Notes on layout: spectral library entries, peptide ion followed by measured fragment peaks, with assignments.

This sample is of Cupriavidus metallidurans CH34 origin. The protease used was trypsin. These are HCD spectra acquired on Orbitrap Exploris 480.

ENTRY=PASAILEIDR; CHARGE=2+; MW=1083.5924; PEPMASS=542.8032
#  mz  Relative  annotation
1  120.0808  27
2  129.1022  35
3  130.0859  7
4  136.0757  38
5  141.1021  88  a2
6  143.1179  32
7  147.1129  16
8  158.0918  7  y1-NH3
9  159.0914  18
10  169.0971  65  b2
11  175.1189  65  y1
12  186.1237  6
13  226.1544  11
14  238.1188  9  b3-H2O
15  243.1334  7  int. LE
16  253.0904  7
17  256.1288  22  b3
18  260.1961  21
19  284.1241  40
20  309.1559  16  b4-H2O
21  327.1666  23  b4
22  369.2137  19
23  375.2224  12
24  397.2082  14
25  403.2302  13  y3
26  429.1889  8
27  440.2430  6
28  457.1812  8
29  532.2717  15  y4
30  571.2900  7
31  597.3137  10
32  603.3076  8
33  645.3552  52  y5
34  668.3090  13
35  758.4427  27  y6
36  783.3497  13
37  829.4780  26  y7
38  916.5092  100  y8
39  987.5449  68  y9
40  994.4751  10
Confidence: firm, 99%